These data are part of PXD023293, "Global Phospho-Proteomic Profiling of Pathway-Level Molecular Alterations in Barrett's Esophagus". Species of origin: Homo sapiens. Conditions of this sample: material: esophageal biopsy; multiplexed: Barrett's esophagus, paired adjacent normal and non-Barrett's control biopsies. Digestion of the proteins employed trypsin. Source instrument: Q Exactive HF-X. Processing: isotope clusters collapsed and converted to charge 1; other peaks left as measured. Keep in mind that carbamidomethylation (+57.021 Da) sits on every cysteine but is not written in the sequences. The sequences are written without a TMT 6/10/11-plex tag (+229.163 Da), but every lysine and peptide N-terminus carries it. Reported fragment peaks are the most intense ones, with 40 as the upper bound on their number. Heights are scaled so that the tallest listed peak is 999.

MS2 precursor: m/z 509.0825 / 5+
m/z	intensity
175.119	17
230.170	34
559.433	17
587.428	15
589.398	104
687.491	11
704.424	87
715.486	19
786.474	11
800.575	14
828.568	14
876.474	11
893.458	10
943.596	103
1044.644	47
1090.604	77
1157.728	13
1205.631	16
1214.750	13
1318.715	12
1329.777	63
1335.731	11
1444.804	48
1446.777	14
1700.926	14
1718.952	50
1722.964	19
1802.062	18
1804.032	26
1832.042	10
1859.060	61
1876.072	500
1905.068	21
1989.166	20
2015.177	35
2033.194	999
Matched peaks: 175.119 [y1] | 230.170 [whole tag] | 893.458 [y7] | 1090.604 [b8-NH3] | 1318.715 [b10-NH3] | 1335.731 [b10]
Candidate: RLQNAHTGLDLTVPQHQEVR - possible, 60%